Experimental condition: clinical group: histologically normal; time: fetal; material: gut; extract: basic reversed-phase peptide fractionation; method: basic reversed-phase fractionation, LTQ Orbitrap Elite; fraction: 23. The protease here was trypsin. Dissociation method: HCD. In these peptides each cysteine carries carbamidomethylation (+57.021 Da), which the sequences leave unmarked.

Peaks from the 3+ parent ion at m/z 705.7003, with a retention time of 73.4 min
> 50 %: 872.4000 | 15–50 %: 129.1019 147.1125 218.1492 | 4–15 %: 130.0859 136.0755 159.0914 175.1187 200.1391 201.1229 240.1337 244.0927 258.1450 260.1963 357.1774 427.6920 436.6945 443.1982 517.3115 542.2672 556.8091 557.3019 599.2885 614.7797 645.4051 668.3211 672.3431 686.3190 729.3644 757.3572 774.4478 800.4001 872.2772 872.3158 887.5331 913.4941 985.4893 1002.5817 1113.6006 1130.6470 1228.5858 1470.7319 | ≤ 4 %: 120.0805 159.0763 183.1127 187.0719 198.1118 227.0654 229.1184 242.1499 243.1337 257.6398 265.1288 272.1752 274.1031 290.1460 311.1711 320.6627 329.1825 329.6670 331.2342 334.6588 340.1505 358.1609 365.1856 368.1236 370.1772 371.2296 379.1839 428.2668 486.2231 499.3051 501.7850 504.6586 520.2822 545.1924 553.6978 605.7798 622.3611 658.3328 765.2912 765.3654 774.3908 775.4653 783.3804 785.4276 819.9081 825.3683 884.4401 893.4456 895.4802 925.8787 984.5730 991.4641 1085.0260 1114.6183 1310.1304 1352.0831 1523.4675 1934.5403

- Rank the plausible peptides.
  GGRGDVGSADIQDLEKWLAK (confidence 99%)

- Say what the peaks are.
  129.1019: y1-18
147.1125: y1
218.1492: y2
686.3190: b8
436.6945: b10^2
599.2885: b7
201.1229: y2-17
517.3115: y4
645.4051: y5
443.1982: b5
887.5331: y7
557.3019: y9-17^2
130.0859: y1-17
757.3572: b9
542.2672: b6
774.4478: y6
1113.6006: y9-17
614.7797: b13^2
159.0914: W immonium
556.8091: y9-18^2
244.0927: int. QD
729.3644: a9
240.1337: int. EK-18
258.1450: int. EK
200.1391: y2-18
427.6920: b10-18^2
357.1774: int. DIQ
331.2342: y3
499.3051: y4-18
370.1772: b9-18^2
379.1839: b9^2
622.3611: y10^2
243.1337: int. LE
274.1031: int. SAD
428.2668: int. KWL
229.1184: int. DI
159.0763: int. SA
334.6588: b8-18^2
340.1505: int. DLE-18
501.7850: y8^2
358.1609: int. DLE
371.2296: int. LEK
242.1499: int. IQ
605.7798: b13-18^2
187.0719: int. AD

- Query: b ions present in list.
  b5, b6, b7, b8, b9, b10 and b13.

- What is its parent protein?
  Signal recognition particle receptor subunit beta (SRPRB, Q9Y5M8), residues 250 to 269.